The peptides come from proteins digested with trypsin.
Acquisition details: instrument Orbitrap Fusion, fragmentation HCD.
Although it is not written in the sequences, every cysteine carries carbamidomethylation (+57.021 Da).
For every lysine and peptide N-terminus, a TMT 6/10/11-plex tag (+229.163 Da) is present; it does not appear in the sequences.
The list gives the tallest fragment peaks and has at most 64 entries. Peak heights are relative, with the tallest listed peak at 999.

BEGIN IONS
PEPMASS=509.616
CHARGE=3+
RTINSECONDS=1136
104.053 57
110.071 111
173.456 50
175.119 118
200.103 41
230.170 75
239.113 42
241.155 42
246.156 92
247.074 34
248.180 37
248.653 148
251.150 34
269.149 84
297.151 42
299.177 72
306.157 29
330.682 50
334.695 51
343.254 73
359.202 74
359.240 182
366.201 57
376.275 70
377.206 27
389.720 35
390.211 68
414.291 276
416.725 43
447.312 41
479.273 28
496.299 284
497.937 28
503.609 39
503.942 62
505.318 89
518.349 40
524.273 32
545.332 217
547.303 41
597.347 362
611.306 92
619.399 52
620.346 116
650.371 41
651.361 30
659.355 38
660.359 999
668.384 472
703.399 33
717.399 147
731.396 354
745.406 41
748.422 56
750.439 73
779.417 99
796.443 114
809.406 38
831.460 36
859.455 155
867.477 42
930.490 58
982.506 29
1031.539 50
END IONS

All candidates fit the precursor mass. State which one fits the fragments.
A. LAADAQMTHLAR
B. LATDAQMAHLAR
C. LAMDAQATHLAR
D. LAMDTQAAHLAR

Answer: C

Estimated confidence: very high, 99%
Peak annotations:
mz,ion
104.053,Imm-M
110.071,Imm-H
175.119,y1
200.103,internal AQ
230.170,tag ion
239.113,internal TH
246.156,y2
247.074,internal MD
248.653,y4++
251.150,internal HL
299.177,y5++
334.695,y6++
343.254,b1
359.240,y3
389.720,y7-H2O++
390.211,y7-NH3++
414.291,b2
479.273,y4-NH3
496.299,y4
503.609,precursor-H2O+++
503.942,precursor-NH3+++
545.332,b3
597.347,y5
650.371,y6-H2O
651.361,y6-NH3
660.359,b4
668.384,y6
703.399,a5
731.396,b5
779.417,y7-NH3
796.443,y7
831.460,a6
859.455,b6
867.477,y8
930.490,b7
982.506,y9
1031.539,b8